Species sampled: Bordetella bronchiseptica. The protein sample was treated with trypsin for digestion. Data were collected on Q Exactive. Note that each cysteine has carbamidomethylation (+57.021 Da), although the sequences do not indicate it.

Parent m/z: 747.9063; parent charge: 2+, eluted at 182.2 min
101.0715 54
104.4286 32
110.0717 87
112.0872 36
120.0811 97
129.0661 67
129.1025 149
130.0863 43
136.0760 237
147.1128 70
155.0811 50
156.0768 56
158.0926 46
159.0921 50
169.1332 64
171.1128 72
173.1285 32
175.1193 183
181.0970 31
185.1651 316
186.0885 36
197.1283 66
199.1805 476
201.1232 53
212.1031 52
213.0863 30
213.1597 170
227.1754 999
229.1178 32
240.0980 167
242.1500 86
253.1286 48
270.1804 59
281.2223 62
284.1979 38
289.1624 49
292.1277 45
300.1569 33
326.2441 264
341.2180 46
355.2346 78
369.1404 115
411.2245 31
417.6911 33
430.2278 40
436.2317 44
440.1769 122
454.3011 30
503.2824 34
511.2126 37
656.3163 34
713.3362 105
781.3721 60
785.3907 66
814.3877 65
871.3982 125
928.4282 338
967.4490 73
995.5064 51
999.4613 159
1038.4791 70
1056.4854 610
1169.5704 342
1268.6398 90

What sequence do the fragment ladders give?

The precursor has m/z 747.9063 and charge 2+, which gives a neutral mass of 1493.798 Da.

Start at 19.018 (water plus a proton) and follow the y series from the C-terminus:
y1 175.1193: +156.1015 = R
y 289.1624: +114.0431 = maybe N, or G + G
y 436.2317: +147.0693 = F
y 656.3163: +220.0846 = possibly G + Y (order not shown)
y 713.3362: +57.0199 = G
y 814.3877: +101.0515 = T
y 871.3982: +57.0105 = G
y 928.4282: +57.0300 = G
y 999.4613: +71.0331 = A
y 1056.4854: +57.0241 = G
y 1169.5704: +113.0850 = L/I
y 1268.6398: +99.0694 = V
MH+ minus the last y ion: 226.17 = maybe L/I + L/I

Starting from a proton (1.007), the b series reads from the N-terminus:
b2 227.1754: +226.1681 = maybe L/I + L/I
b3 326.2441: +99.0687 = V

Partial sequence: <gap 226.1681>VLGAGGTG<gap 220.0846>F<gap 114.0431>R. L = Leu or Ile.

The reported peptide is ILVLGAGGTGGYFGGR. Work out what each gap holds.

The gap of 226.1681 is IL, calculated 226.168.
The gap of 220.0846 is GY, calculated 220.085.
The gap of 114.0431 is GG, calculated 114.043.
Its calculated mass is 1493.799 Da, and the precursor gives 1493.798.

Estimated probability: 99%
Interpreted peaks:
mz,ion
227.18,b2
1056.49,y12
199.18,a2
1169.57,y13
928.43,y10
185.17,LV-CO internal
326.24,b3
136.08,immonium Y
175.12,y1
213.16,LV internal
999.46,y11
871.40,y9
713.34,y7
120.08,immonium F
1268.64,y14
242.15,LGA internal
171.11,LG internal
1038.48,y12-H2O
129.07,GA internal
814.39,y8
270.18,VLG internal
101.07,GA-CO internal
289.16,y3
341.22,VLGA internal
158.09,y1-NH3
436.23,y4
112.09,immonium R-NH3
186.09,GAG internal
656.32,y6